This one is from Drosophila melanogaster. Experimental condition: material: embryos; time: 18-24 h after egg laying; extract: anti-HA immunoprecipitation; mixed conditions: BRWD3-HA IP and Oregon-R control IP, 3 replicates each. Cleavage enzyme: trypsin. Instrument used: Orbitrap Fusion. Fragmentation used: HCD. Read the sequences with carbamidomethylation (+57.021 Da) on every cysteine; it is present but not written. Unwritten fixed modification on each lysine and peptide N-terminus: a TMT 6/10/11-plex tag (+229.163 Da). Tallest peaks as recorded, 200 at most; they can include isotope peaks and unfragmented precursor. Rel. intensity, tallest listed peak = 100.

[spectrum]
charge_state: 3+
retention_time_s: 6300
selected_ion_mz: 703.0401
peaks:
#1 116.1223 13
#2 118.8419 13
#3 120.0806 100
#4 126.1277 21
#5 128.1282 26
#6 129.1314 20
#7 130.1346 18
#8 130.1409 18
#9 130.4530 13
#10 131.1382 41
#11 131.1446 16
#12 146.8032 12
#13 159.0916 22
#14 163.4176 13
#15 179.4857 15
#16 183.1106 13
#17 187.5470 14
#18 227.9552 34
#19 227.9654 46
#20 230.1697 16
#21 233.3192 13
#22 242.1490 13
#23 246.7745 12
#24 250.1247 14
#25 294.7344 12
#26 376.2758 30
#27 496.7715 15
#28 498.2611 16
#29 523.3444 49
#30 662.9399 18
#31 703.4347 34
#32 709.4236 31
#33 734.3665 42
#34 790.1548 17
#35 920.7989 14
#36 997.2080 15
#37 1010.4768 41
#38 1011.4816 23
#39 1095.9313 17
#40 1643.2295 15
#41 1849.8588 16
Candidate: FQDNFEFLQWFK, 0.90
Monoisotopic mass: 2106.0980 Da
Intensity explained: 56%
Backbone bonds with an ion: 5 of 11
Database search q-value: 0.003
Measured neutral mass: 2106.098 Da
Fragment matches:
  376.2758 y1
  523.3444 y2
  709.4236 y3
  734.3665 b4
  1010.4768 b6
  242.1490 int LQ
  120.0806 imm F
  159.0916 imm W
  230.1697 tag ion
  126.1277 reporter ion
  128.1282 reporter ion
  129.1314 reporter ion
  130.1346 reporter ion
  130.1409 reporter ion
  131.1382 reporter ion
  131.1446 reporter ion
  1011.4816 b6 isotope